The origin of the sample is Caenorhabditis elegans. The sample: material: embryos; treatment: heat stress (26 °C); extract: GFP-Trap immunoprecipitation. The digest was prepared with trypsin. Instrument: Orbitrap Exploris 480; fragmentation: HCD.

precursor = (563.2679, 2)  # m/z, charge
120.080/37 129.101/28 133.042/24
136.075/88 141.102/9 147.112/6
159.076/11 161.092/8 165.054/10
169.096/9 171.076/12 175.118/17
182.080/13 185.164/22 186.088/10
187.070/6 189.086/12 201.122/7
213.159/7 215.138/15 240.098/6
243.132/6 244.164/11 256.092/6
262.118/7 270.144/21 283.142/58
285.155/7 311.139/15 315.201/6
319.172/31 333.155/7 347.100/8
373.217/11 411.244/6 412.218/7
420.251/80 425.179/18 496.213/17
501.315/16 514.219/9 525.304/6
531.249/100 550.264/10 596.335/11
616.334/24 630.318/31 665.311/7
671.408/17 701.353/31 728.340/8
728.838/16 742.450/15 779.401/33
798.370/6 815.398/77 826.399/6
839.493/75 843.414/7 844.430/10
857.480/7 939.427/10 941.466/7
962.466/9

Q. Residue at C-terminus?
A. It is arginine (R).

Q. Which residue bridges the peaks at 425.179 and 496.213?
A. Gap 71.034: alanine (A), residue mass 71.037.

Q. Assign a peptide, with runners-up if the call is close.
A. {"YFNAVPDGSR": "secure, 99%"}

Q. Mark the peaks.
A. [(175.118, "y(1)"), (319.172, "y(3)"), (531.249, "y(5)"), (630.318, "y(6)"), (701.353, "y(7)"), (815.398, "y(8)"), (962.466, "y(9)"), (311.139, "b(2)"), (425.179, "b(3)"), (496.213, "b(4)"), (514.219, "y(5)-NH3"), (798.370, "y(8)-NH3"), (283.142, "a(2)"), (186.088, "int. NA"), (262.118, "int. FN"), (285.155, "int. NAV"), (333.155, "int. FNA"), (120.080, "imm(F)"), (136.075, "imm(Y)")]

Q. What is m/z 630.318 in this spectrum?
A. Assignment for m/z 630.318: y(6), i.e. the last 6 residues (VPDGSR), charge 1+.